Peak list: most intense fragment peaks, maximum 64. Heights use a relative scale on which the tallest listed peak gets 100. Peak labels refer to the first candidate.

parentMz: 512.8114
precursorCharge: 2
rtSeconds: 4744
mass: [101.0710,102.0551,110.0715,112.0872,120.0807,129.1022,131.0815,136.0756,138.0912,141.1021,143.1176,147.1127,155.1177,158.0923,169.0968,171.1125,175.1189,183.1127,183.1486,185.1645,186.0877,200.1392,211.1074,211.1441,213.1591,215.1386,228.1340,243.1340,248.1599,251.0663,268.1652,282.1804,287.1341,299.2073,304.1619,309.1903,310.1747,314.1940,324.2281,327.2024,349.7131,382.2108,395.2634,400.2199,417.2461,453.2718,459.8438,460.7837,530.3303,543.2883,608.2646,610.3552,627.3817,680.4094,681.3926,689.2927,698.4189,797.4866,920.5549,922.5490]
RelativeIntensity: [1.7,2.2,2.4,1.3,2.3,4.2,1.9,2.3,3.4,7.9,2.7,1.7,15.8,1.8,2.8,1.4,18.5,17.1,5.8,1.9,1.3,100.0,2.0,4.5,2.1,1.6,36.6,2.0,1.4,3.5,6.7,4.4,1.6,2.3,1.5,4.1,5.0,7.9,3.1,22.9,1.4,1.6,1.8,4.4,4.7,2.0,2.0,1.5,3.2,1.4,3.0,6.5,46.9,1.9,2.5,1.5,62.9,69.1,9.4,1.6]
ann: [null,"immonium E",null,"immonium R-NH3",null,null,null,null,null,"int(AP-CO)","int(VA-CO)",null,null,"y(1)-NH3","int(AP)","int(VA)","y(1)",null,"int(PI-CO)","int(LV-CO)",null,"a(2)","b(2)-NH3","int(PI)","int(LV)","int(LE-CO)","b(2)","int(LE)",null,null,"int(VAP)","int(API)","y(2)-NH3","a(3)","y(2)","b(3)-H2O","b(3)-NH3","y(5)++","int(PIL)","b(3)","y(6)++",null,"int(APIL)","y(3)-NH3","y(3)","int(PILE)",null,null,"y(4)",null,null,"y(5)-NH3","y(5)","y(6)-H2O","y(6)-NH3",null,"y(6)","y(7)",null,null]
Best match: NLVAPILER (high)
Calculated monoisotopic mass: 1023.6077 Da
Precursor mass error: +0.6 ppm
Backbone bonds with an ion: 7 of 8
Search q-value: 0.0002
Source protein: Nucleoside diphosphate kinase (D9Q98_001017, A0A9D4Z1R2)
Protein positions: 16-24
Protein's organism: Chlorella vulgaris
Neutral mass: 1023.608 Da
Order not fixed by the main ion series: N1-L2

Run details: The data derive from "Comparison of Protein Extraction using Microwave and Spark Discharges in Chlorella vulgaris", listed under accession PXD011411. Sampled organism(s): Chlorella vulgaris. Recorded for this sample: material: whole cells; treatment: spark discharge; extract: pellet; time: directly processed. Digest: trypsin. The spectra come from Q Exactive, and fragmentation was by HCD.